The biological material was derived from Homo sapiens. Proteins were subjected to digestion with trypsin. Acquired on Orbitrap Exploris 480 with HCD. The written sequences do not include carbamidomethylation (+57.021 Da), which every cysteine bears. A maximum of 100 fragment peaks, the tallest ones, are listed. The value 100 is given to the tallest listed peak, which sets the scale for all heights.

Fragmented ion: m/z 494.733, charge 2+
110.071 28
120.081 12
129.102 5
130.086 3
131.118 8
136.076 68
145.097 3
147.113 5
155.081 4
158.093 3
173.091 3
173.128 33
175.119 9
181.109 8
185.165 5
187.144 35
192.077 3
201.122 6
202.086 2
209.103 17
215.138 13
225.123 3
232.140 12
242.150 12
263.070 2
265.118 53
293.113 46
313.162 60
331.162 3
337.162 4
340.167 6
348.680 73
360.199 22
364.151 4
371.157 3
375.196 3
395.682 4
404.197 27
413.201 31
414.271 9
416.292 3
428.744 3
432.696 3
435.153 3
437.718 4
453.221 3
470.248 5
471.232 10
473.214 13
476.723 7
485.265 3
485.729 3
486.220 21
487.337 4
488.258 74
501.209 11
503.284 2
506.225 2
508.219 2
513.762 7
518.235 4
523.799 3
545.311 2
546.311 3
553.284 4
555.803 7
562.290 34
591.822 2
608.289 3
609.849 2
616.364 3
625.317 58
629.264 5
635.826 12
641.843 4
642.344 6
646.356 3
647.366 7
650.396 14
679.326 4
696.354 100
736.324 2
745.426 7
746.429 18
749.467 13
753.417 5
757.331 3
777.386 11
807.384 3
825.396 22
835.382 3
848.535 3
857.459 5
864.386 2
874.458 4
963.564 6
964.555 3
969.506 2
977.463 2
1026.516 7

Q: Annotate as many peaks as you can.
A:
110.071 H immonium
136.076 Y immonium
158.093 y1-NH3
175.119 y1
181.109 int AH-CO
209.103 int AH
232.140 y2
265.118 a2
293.113 b2
313.162 y5^2
337.162 int AHQ
340.167 y6-NH3^2
348.680 y6^2
360.199 y3
364.151 b3
404.197 y7-H2O^2
413.201 y7^2
470.248 y4-H2O
471.232 y4-NH3
473.214 a4
485.729 precursor-H2O^2
486.220 precursor-NH3^2
488.258 y4
501.209 b4
608.289 y5-NH3
625.317 y5
629.264 b5
679.326 y6-NH3
696.354 y6
757.331 b6
807.384 y7-H2O
825.396 y7

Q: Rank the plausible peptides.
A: {"YEAHQQGR": "99%"}

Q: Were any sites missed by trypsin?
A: None were missed.

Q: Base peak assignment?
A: You are looking at y6 at m/z 696.354, which corresponds to the last 6 residues (AHQQGR), charge 1+.

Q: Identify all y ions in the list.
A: y1, y2, y3, y4, y5, y6 and y7.

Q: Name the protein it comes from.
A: Marginal zone B- and B1-cell-specific protein (MZB1, Q8WU39), residues 156 to 163.